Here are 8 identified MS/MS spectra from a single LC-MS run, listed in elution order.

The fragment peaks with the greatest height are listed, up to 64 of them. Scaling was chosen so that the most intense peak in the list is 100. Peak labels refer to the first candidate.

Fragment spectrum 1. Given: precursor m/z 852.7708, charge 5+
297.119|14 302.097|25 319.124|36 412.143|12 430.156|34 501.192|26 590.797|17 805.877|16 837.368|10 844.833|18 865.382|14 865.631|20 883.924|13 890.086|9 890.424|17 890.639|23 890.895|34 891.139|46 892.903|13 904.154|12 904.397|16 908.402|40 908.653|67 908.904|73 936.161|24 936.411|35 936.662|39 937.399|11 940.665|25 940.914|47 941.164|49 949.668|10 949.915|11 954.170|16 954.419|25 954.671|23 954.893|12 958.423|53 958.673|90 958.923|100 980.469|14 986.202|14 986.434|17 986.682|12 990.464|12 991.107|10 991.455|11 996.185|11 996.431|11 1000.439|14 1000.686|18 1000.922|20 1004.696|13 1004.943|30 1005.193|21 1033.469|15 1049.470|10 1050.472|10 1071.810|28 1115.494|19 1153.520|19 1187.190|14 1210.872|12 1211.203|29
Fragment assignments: 980.469 is y8, 590.797 is y10^2+, 805.877 is y14^2+, 883.924 is y16^2+, 1049.470 is y19^2+, 890.086 is y24^3+, 990.464 is y27^3+, 1033.469 is y28^3+, 1071.810 is y29^3+, 1115.494 is y30^3+, 1153.520 is y31^3+, 1187.190 is y32^3+, 1210.872 is y33^3+, 302.097 is b3, 430.156 is b4, 501.192 is b5, 412.143 is b4-18, 890.424 is y24^3+ isotope, 1211.203 is y33^3+ isotope
Match: DEGQAEATNMDEDADGKKEQTDDGVSVEDTVM(ox)KENVESK
Posterior probability: 90%
Not ruled out: none
Mass error: +1.2 ppm; Observed mass: 4258.818 Da; Order not fixed by the main ion series: D1-G3, D13-D15, G16-Q20, T21-D23, G24-V25, S26-D29, T30-V31, M32-K39

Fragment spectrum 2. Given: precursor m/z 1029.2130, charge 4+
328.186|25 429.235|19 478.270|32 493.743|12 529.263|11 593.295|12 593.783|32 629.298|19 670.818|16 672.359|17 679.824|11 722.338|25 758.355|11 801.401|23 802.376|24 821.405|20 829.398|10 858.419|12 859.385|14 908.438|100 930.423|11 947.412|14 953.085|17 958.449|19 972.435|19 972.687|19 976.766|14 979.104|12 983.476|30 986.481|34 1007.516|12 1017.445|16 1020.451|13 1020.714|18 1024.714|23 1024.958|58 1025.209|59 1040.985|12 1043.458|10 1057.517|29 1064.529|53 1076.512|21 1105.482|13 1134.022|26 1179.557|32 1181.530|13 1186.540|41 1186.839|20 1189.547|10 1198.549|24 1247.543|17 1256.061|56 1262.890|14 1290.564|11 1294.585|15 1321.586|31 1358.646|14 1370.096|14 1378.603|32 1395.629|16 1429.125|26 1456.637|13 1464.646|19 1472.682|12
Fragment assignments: 478.270 is y4, 593.295 is y5, 722.338 is y6, 821.405 is y7, 908.438 is y8, 1007.516 is y9, 1064.529 is y10, 1179.557 is y11, 1294.585 is y12, 1395.629 is y13, 983.476 is y18^2+, 1040.985 is y19^2+, 1076.512 is y20^2+, 1134.022 is y21^2+, 1198.549 is y22^2+, 1256.061 is y23^2+, 1321.586 is y24^2+, 1378.603 is y25^2+, 1429.125 is y26^2+, 953.085 is y26^3+, 1464.646 is y27^2+, 976.766 is y27^3+, 1043.458 is y29^3+, 1262.890 is y35^3+, 947.412 is y35^4+, 328.186 is b3, 429.235 is b4, 672.359 is b6, 801.401 is b7, 858.419 is b8, 986.481 is b9, 493.743 is b9^2+, 1057.517 is b10, 529.263 is b10^2+, 1186.540 is b11, 593.783 is b11^2+, 629.298 is b12^2+, 1358.646 is b13, 679.824 is b13^2+, 1472.682 is b14, 802.376 is b15^2+, 1017.445 is b19^2+, 979.104 is b27^3+, 1189.547 is y22-18^2+, 1247.543 is y23-17^2+, 1370.096 is y25-17^2+, 670.818 is b13-18^2+, 1024.714 is prec-18^4+, 1024.958 is prec-17^4+, 1025.209 is prec-17^4+ isotope
Match: VEVTKDEGQAEATNMDEDADGKKEQTDDGVSVEDTVMK
Posterior probability: 99%
Not ruled out: none
Mass error: +1.6 ppm; Observed mass: 4112.823 Da; Order not fixed by the main ion series: V1-V3, K5-D6, G21-Q25, T35-K38

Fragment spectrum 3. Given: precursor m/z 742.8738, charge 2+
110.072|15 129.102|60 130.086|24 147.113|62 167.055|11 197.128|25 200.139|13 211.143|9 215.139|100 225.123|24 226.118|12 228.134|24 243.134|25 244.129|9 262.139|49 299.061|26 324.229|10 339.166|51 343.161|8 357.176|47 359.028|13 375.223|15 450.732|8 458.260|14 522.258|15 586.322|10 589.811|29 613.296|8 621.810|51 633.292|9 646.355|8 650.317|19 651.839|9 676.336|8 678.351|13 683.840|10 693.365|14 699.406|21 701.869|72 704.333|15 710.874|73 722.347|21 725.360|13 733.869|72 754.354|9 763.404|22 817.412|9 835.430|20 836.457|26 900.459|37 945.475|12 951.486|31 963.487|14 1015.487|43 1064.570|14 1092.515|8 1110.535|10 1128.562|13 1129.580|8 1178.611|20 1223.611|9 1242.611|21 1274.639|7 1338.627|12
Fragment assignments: 147.113 is y1, 262.139 is y2, 375.223 is y3, 522.258 is y4, 650.317 is y5, 763.404 is y6, 900.459 is y7, 450.732 is y7^2+, 1015.487 is y8, 1128.562 is y9, 1242.611 is y10, 621.810 is y10^2+, 678.351 is y11^2+, 243.134 is b2, 357.176 is b3, 722.347 is b6, 835.430 is b7, 963.487 is b8, 1223.611 is b10, 1338.627 is b11, 129.102 is y1-18, 130.086 is y1-17, 244.129 is y2-18, 458.260 is y4-64, 586.322 is y5-64, 633.292 is y5-17, 699.406 is y6-64, 836.457 is y7-64, 951.486 is y8-64, 1064.570 is y9-64, 1178.611 is y10-64, 589.811 is y10-64^2+, 613.296 is y10-17^2+, 646.355 is y11-64^2+, 225.123 is b2-18, 339.166 is b3-18, 704.333 is b6-18, 817.412 is b7-18, 945.475 is b8-18, 1092.515 is b9-18, 1274.639 is b11-64, 215.139 is a2, 710.874 is prec-64^2+, 733.869 is prec-18^2+, 200.139 is internal-IN-28, 228.134 is internal-IN, 343.161 is internal-NLD, 110.072 is H immonium
Match: EINLDHLQM(ox)LDK
Posterior probability: 99%
Not ruled out: none
Mass error: -0.7 ppm; Observed mass: 1483.733 Da; Order not fixed by the main ion series: none

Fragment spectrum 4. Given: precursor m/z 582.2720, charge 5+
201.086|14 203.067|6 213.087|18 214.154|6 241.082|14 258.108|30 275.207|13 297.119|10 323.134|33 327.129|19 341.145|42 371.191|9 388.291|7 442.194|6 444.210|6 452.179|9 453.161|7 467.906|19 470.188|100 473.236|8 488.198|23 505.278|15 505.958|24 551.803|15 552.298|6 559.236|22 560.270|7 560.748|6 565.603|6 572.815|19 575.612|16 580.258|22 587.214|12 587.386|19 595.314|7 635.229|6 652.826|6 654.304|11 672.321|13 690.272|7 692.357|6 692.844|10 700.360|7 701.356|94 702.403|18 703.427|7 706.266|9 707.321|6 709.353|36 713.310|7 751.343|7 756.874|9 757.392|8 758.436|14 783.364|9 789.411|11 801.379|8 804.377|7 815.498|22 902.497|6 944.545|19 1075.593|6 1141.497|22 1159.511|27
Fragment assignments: 275.207 is y2, 388.291 is y3, 587.386 is y5, 815.498 is y7, 944.545 is y8, 595.314 is y10^2+, 652.826 is y11^2+, 701.356 is y12^2+, 467.906 is y12^3+, 488.198 is b4, 672.321 is b6, 1159.511 is b10, 580.258 is b10^2+, 692.844 is y12-17^2+, 756.874 is y13-18^2+, 213.087 is b2-18, 341.145 is b3-18, 470.188 is b4-18, 654.304 is b6-18, 1141.497 is b10-18, 201.086 is internal-AE, 258.108 is internal-QE, 327.129 is internal-PDN, 371.191 is internal-QEL, 444.210 is internal-AKDE, 587.214 is internal-PDNME
Match: ETQELAKDEDM(ox)AEPDNMEIDAQIKK
Posterior probability: 98%
Not ruled out: none
Mass error: +2.6 ppm; Observed mass: 2906.324 Da; Order not fixed by the main ion series: E1-E4, L5-A6, K7-D10, M11-E13, N16-M17, I19-D20, A21-Q22

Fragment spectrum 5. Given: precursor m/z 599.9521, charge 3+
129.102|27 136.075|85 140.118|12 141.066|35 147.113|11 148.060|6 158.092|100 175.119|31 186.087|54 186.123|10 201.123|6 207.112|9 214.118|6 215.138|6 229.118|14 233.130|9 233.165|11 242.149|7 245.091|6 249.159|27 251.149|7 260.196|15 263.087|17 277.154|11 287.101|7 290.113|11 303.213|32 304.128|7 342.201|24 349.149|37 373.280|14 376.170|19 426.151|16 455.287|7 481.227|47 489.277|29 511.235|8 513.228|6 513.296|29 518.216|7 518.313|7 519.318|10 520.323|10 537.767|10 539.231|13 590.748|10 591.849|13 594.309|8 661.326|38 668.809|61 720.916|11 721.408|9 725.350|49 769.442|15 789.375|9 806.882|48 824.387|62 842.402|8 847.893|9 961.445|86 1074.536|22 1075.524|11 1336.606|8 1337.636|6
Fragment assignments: 175.119 is y1, 303.213 is y2, 489.277 is y4, 661.326 is y6, 824.387 is y7, 961.445 is y8, 481.227 is y8^2+, 1074.536 is y9, 537.767 is y9^2+, 594.309 is y10^2+, 1336.606 is y11, 668.809 is y11^2+, 725.350 is y12^2+, 806.882 is y13^2+, 842.402 is y14^2+, 186.087 is b2, 349.149 is b3, 158.092 is a2, 249.159 is internal-YI-28, 251.149 is internal-IH, 263.087 is internal-IC[+45.9877], 277.154 is internal-YI, 376.170 is internal-IC[+45.9877]L, 426.151 is internal-YIC[+45.9877], 513.228 is internal-C[+45.9877]LIH, 539.231 is internal-YIC[+45.9877]L, 136.075 is Y immonium
Match: NAYIC[+45.9877]LIHYGDGEKR
Posterior probability: 90%
Not ruled out: none
Observed mass: 1796.834 Da

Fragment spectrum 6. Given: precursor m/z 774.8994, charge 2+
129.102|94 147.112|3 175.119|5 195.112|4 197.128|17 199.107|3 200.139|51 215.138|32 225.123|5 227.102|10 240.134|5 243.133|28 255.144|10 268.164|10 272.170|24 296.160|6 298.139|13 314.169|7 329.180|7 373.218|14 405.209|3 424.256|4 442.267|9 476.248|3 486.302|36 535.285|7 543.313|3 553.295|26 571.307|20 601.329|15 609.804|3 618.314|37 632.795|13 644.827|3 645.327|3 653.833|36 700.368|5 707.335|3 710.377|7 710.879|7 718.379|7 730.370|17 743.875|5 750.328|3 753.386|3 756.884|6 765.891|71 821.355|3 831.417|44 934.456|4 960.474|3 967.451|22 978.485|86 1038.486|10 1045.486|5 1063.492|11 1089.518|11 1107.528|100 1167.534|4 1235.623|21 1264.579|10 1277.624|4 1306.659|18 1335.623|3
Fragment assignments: 175.119 is y1, 272.170 is y2, 373.218 is y3, 486.302 is y4, 601.329 is y5, 730.370 is y6, 831.417 is y7, 978.485 is y8, 1107.528 is y9, 1235.623 is y10, 618.314 is y10^2+, 1306.659 is y11, 653.833 is y11^2+, 710.377 is y12^2+, 243.133 is b2, 314.169 is b3, 442.267 is b4, 571.307 is b5, 718.379 is b6, 1063.492 is b9, 1277.624 is b11, 255.144 is y2-17, 960.474 is y8-18, 1089.518 is y9-18, 609.804 is y10-17^2+, 644.827 is y11-18^2+, 645.327 is y11-17^2+, 225.123 is b2-18, 296.160 is b3-18, 424.256 is b4-18, 553.295 is b5-18, 700.368 is b6-18, 1045.486 is b9-18, 215.138 is a2, 543.313 is a5, 765.891 is prec-18^2+, 199.107 is internal-TP, 200.139 is internal-AK, 329.180 is internal-AKE, 405.209 is internal-KEF, 476.248 is internal-AKEF, 710.879 is y12^2+ isotope
Match: ELAKEFTEDLTPR
Posterior probability: 99%
Not ruled out: none
Mass error: +0.7 ppm; Observed mass: 1547.784 Da; Order not fixed by the main ion series: none

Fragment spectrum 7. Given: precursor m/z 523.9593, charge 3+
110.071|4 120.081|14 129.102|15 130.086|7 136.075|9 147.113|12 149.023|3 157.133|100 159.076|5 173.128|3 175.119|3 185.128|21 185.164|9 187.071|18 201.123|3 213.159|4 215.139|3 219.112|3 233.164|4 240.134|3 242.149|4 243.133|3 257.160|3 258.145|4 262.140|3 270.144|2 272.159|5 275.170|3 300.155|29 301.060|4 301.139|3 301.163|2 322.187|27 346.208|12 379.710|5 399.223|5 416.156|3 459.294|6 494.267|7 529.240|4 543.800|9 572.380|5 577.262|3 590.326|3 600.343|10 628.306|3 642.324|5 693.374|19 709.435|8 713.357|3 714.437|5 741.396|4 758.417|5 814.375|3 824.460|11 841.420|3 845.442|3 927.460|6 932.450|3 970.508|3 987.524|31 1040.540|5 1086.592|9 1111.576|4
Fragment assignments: 147.113 is y1, 275.170 is y2, 346.208 is y3, 459.294 is y4, 572.380 is y5, 709.435 is y6, 824.460 is y7, 987.524 is y8, 494.267 is y8^2+, 1086.592 is y9, 543.800 is y9^2+, 600.343 is y10^2+, 693.374 is y12^2+, 185.128 is b2, 242.149 is b3, 1111.576 is b10, 129.102 is y1-18, 130.086 is y1-17, 257.160 is y2-18, 258.145 is y2-17, 741.396 is y13-17^2+, 157.133 is a2, 159.076 is internal-GE-28, 185.164 is internal-LV-28, 187.071 is internal-GE, 213.159 is internal-LV, 215.139 is internal-EL-28, 243.133 is internal-EL, 300.155 is internal-IGE, 399.223 is internal-GELV, 416.156 is internal-YDH, 529.240 is internal-YDHL, 110.071 is H immonium, 136.075 is Y immonium
Match: AIGELVYDHLIAQK
Posterior probability: 99%
Not ruled out: none
Mass error: -0.1 ppm; Observed mass: 1568.856 Da; Order not fixed by the main ion series: A1-I2

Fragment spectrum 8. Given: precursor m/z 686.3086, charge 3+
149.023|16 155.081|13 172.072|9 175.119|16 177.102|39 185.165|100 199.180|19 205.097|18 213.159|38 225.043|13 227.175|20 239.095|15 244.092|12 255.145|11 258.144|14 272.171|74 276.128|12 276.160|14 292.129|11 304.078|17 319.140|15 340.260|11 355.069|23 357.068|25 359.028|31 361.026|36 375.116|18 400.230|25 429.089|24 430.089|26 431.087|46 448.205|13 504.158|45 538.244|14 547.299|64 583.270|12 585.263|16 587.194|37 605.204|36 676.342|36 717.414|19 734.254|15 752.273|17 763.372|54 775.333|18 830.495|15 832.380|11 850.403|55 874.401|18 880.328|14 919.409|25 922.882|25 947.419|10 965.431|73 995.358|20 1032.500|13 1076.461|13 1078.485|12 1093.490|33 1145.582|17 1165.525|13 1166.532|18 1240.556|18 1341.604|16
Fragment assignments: 175.119 is y1, 272.171 is y2, 400.230 is y3, 547.299 is y4, 676.342 is y5, 763.372 is y6, 850.403 is y7, 965.431 is y8, 1093.490 is y9, 1240.556 is y10, 1341.604 is y11, 922.882 is y16^2+, 213.159 is b2, 255.145 is y2-17, 947.419 is y8-18, 1076.461 is y9-17, 538.244 is y9-18^2+, 185.165 is a2, 155.081 is internal-PG, 244.092 is internal-QD, 304.078 is internal-PGC[+45.9877], 375.116 is internal-PGC[+45.9877]A, 504.158 is internal-PGC[+45.9877]AE, 605.204 is internal-PGC[+45.9877]AET
Match: VIPGC[+45.9877]AETFQDSSEFQPR
Posterior probability: 90%
Not ruled out: none
Observed mass: 2055.904 Da

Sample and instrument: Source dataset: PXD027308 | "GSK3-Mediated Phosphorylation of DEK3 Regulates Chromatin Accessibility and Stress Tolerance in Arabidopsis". Sample organism: Arabidopsis thaliana. Proteins were cut into peptides with trypsin. Spectra were acquired by HCD fragmentation; the instrument was Q Exactive.